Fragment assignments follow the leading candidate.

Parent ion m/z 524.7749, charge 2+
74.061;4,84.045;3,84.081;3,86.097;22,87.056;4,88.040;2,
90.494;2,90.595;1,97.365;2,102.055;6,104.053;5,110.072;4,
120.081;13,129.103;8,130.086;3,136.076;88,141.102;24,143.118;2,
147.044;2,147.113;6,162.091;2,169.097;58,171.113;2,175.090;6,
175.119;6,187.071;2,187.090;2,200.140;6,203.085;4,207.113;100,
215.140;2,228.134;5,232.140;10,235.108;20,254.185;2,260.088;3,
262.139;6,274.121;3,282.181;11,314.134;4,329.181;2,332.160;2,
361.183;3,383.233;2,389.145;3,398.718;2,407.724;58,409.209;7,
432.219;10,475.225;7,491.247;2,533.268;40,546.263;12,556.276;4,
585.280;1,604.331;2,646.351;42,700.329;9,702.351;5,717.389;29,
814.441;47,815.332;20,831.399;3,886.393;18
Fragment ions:
- y1 +R, 175.119
- y5, 533.268
- y6 +L, 646.351
- y7 +A, 717.389
- b3 +MLS, 332.160
- immonium E-H2O, 84.045
- immonium L/I, 86.097
- immonium E, 102.055
- immonium M, 104.053
Top candidate: MLSALEAASR
Estimated confidence: 90%
PTMs: none
Formula: C43H77N13O15S
Calculated mass: 1047.5383 Da
Precursor mass error: -2.9 ppm
Share of listed intensity explained: 20%
Cleavages seen: 4 of 9
Observed mass: 1047.535 Da
Residues the ladder does not order: M1-S3, E6-S9
Probably co-isolated: YADGSFFDK/2 at m/z 525.23, with y1 147.113, b2 235.108, y2 262.139, y3 409.209, y4 556.276, y6 700.329, y8 886.393

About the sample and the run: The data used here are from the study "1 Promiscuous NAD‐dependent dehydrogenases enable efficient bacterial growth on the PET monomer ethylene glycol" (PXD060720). The origin of the sample is Paracoccus denitrificans SD1. Conditions of this sample: material: cells. The peptides result from digestion with trypsin. Instrument: Orbitrap Exploris 480, HCD.